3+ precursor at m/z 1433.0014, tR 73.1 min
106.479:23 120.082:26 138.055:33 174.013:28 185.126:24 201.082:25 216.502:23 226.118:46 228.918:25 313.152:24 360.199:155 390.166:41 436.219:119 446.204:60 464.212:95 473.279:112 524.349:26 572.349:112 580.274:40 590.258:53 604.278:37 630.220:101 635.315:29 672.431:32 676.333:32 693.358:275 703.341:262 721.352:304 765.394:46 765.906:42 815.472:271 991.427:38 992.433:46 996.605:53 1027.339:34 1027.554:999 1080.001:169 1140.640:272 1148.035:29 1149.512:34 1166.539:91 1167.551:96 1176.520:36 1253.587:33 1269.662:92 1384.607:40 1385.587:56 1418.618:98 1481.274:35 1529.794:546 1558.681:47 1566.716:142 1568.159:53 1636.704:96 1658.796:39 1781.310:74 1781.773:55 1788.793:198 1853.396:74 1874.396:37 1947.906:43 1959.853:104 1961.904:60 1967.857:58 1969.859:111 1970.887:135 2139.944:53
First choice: YGSGVSGIPYGQPKQENDFNPDEC[+57.0215]QPYELPDGSVVINAR
P(correct): 90%
Other possibilities: none close
Elemental formula: C187H278N50O65S
Matched intensity: 69%
Bonds covered: 12 of 38
Protein's organism: Homo sapiens
Peak assignments: 120.082 Imm-F, 226.118 internal QP, 360.199 y3, 390.166 internal PYE, 436.219 a5, 446.204 b5-H2O, 464.212 b5, 473.279 y4, 572.349 y5, 590.258 b7-H2O, 630.220 internal PDEC[+57.0215]Q, 693.358 a8, 703.341 b8-H2O, 721.352 b8, 765.394 y14(2+), 815.472 y8, 1027.554 y10, 1080.001 y19(2+), 1140.640 y11, 1149.512 b12-NH3, 1166.539 b12, 1167.551 b12 isotope, 1269.662 y12, 1384.607 b25(2+), 1529.794 y14, 1788.793 y31(2+)

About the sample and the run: Taxonomy: Homo sapiens. Sample details: extract: whole proteome; method: triplex SILAC (light/medium/heavy), basic reversed-phase fractionation, Q Exactive; silac mix: light DMSO, medium lenalidomide 1 uM, heavy lenalidomide 10 uM; fraction: 04. Proteins were digested with trypsin. Fragment ions were generated by HCD.